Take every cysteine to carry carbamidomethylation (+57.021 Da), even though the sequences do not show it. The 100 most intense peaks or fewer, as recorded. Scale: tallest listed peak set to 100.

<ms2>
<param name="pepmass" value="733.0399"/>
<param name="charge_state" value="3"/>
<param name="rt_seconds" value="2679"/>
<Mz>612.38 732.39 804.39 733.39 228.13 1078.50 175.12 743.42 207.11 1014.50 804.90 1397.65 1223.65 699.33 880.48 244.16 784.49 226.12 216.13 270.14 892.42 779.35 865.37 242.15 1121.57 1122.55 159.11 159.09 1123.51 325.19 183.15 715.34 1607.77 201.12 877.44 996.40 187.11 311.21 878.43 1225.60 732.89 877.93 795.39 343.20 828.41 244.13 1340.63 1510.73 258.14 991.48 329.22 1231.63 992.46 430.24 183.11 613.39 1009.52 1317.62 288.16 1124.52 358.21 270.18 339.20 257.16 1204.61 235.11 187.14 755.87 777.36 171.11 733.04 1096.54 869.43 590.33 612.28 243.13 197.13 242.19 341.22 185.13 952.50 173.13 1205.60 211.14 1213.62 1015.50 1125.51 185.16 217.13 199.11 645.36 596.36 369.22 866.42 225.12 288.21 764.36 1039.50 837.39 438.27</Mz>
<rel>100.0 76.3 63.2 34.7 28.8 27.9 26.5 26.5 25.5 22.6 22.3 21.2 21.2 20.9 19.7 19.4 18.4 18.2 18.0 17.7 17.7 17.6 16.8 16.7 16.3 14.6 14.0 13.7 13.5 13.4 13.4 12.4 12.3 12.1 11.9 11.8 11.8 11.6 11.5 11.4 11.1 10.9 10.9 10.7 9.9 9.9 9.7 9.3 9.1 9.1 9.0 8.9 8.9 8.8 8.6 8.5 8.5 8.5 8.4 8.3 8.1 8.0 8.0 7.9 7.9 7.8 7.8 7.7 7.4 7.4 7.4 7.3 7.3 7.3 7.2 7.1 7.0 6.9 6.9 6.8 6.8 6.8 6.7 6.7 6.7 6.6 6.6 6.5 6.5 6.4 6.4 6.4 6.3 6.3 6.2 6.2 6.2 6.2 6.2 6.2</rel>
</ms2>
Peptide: SKLNFPIGDESEN[Ammonia-loss]MPAPVIR
Confidence: 0.65
Precursor neutral mass: 2196.098 Da
Peak labels: 175.12: y1 | 288.21: y2 | 880.48: y8 | 1009.52: y9 | 1096.54: y10 | 1225.60: y11 | 1340.63: y12 | 1397.65: y13 | 699.33: y13 2+ | 1510.73: y14 | 755.87: y14 2+ | 1607.77: y15 | 804.39: y15 2+ | 991.48: y18 2+ | 216.13: b2 | 329.22: b3 | 590.33: b5 | 1317.62: b12 | 795.39: y15-H2O 2+ | 869.43: y16-NH3 2+ | 199.11: b2-NH3 | 311.21: b3-H2O | 733.04: precursor 3+ | 217.13: b2 M+1 | 804.90: y15 2+ M+1

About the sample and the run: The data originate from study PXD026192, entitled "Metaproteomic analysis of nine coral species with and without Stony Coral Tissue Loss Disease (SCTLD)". The sample: organism: Dichocoenia stokesii; material: coral nubbin (tissue with skeleton). Digestion enzyme: trypsin. Which instrument? Orbitrap Fusion Lumos.